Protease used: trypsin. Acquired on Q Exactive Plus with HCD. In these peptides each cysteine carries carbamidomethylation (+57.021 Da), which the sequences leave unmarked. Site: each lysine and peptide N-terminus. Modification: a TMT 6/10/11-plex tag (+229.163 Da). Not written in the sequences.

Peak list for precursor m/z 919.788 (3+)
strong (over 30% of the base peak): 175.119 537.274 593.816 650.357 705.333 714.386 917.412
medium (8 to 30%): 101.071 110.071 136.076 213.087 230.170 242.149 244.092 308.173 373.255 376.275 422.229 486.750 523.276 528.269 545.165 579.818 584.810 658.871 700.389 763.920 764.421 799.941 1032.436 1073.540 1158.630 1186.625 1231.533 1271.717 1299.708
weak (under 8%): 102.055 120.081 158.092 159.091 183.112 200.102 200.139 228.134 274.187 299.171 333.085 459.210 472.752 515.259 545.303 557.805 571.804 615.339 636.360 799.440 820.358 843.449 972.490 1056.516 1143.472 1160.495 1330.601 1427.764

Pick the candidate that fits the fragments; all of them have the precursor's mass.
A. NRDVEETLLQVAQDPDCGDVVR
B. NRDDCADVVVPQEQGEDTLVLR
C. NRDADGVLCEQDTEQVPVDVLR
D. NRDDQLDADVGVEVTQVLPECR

Select A (NRDVEETLLQVAQDPDCGDVVR).

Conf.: very strong
Fragment assignments: 175.119 y1, 274.187 y2, 373.255 y3, 545.303 y5, 705.333 y6, 820.358 y7, 917.412 y8, 459.210 y8(2+), 1032.436 y9, 1160.495 y10, 1231.533 y11, 1330.601 y12, 615.339 b3, 308.173 b3(2+), 843.449 b5, 422.229 b5(2+), 972.490 b6, 486.750 b6(2+), 1073.540 b7, 537.274 b7(2+), 1186.625 b8, 593.816 b8(2+), 1299.708 b9, 650.357 b9(2+), 1427.764 b10, 714.386 b10(2+), 763.920 b11(2+), 799.440 b12(2+), 158.092 y1-NH3, 1143.472 y10-NH3, 242.149 b2-NH3(2+), 299.171 b3-H2O(2+), 1056.516 b7-NH3, 584.810 b8-H2O(2+), 1158.630 a8, 1271.717 a9, 200.102 int(AQ), 200.139 int(QV-CO), 213.087 int(DP), 228.134 int(QV), 244.092 int(QD), 333.085 int(DCG), 545.165 int(PDCGD), 101.071 Imm-Q, 102.055 Imm-E, 230.170 tag ion, 764.421 b11(2+)+i, 799.941 b12(2+)+i